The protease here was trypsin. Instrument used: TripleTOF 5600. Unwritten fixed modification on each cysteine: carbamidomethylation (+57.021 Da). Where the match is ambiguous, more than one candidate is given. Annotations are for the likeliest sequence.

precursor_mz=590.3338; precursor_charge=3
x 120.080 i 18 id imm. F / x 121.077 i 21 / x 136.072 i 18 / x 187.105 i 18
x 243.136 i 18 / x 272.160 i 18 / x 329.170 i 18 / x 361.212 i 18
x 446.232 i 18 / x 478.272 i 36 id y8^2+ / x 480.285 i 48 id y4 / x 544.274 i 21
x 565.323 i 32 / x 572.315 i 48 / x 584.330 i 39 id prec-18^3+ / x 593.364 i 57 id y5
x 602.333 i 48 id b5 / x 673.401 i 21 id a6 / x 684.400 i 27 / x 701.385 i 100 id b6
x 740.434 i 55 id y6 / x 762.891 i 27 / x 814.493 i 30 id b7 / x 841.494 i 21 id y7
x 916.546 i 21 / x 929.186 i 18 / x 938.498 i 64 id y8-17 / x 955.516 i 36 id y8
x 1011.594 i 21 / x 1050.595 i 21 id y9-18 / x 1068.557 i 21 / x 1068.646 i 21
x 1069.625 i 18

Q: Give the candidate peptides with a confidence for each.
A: KVTSWVLNTFLGYLK (firm)

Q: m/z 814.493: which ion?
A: Peak at m/z 814.493, assigned b7: the first 7 residues (KVTSWVL), charge 1+.